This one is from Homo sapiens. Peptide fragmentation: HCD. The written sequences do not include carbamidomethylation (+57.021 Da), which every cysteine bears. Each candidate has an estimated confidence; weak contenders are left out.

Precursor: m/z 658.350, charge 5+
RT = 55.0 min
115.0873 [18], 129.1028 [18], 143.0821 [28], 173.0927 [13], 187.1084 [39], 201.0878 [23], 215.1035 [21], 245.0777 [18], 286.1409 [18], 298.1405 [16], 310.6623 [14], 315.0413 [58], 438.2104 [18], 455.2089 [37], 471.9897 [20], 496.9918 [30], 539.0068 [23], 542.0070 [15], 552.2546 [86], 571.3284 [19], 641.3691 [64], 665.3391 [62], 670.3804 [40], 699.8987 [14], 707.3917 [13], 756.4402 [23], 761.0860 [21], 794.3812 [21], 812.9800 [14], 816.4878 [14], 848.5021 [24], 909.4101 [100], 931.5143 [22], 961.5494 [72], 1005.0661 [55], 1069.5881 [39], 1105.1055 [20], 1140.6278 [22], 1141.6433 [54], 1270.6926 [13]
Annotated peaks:
* 816.4878 = y7
* 931.5143 = y8
* 1141.6433 = y10
* 571.3284 = y10++
* 1270.6926 = y11
* 699.8987 = y12++
* 756.4402 = y13++
* 812.9800 = y14++
* 848.5021 = y15++
* 961.5494 = y17++
* 641.3691 = y17+++
* 1005.0661 = y18++
* 670.3804 = y18+++
* 1069.5881 = y19++
* 1105.1055 = y20++
* 1140.6278 = y21++
* 438.2104 = b5
* 552.2546 = b6
* 665.3391 = b7
* 794.3812 = b8
* 909.4101 = b9
* 455.2089 = b9++
* 129.1028 = y1-H2O
* 115.0873 = internal-AA-CO
* 143.0821 = internal-AA
* 173.0927 = internal-AE-CO
* 187.1084 = internal-DV-CO
* 201.0878 = internal-AE
* 215.1035 = internal-DV
* 245.0777 = internal-ED
* 286.1409 = internal-DVA
* 298.1405 = internal-PEA
Peptide: SHGGVNIEDVAAESPEAIIKEPIDIEEGIKK (0.99)
Mods: none
Molecular formula: C143H235N37O51
Monoisotopic mass: 3286.6933 Da
Intensity explained: 84%
Residues whose order the peaks leave open: S1-V5, P15-E16, P22-I23, I25-K31